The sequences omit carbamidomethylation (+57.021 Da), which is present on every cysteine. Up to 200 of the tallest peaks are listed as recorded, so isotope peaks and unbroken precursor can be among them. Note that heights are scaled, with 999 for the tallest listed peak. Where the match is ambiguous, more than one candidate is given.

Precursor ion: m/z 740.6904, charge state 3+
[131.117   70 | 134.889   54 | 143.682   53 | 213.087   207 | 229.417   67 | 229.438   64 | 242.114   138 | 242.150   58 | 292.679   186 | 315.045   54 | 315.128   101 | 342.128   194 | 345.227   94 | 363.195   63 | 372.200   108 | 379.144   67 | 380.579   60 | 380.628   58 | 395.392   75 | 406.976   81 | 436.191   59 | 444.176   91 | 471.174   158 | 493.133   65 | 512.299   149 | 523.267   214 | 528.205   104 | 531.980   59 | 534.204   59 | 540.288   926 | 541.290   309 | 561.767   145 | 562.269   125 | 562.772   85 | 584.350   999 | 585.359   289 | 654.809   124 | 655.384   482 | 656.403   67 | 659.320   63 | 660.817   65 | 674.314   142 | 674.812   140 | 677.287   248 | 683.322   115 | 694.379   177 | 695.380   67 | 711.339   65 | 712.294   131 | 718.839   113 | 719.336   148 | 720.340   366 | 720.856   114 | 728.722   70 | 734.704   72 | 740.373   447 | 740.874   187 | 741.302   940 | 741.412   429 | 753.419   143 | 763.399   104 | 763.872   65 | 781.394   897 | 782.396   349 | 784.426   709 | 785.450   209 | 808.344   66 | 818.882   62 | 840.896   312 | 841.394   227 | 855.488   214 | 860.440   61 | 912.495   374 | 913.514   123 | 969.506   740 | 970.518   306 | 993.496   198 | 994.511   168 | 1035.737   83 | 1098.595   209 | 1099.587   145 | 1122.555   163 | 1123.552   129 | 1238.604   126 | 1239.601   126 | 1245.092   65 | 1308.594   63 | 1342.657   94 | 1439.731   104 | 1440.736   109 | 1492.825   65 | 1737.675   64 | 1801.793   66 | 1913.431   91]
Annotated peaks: y6 584.35, b5 540.29, b8 781.39, y11 969.51, y8 784.43, y7 655.38, y10 912.50, y15++ 720.34, b8 isotope 782.40, y18++ 840.90, b5 isotope 541.29, y11 isotope 970.52, y6 isotope 585.36, y18++ isotope 841.39, b5-NH3 523.27, PD internal 213.09, PDE internal 342.13, y6++ 292.68, PDEE internal 471.17, b11++ 561.77, PGS internal 242.11, b11++ isotope 562.27, b3 372.20, b8-H2O 763.40, EGGA internal 315.13, y3 345.23, b11++ 2nd isotope 562.77, precursor-H2O+++ 734.70, y16++ 763.87, y15-H2O++ 711.34, b13 1308.59, b9-H2O 860.44, AGI internal 242.15
Interpretation: QRSPAPGSPDEEGGAEAPAAGIR
Estimated probability: 99%
Modifications: none
Theoretical neutral mass: 2219.0567 Da
Explained intensity: 54%
Bond coverage: 11 of 22
Protein: Synemin (SYNM, O15061)
Residues whose order the peaks leave open: Q1-S3, P4-A5, P6-G7, P9-E11, G14-A15, P18-A20, G21-R23

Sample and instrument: Source species: Homo sapiens. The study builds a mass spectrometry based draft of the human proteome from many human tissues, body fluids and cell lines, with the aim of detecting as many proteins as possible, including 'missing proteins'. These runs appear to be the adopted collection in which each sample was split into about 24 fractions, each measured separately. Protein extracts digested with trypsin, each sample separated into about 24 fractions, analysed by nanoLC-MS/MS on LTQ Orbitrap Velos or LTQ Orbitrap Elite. The enzyme used for digestion was trypsin. How were the ions fragmented? By HCD.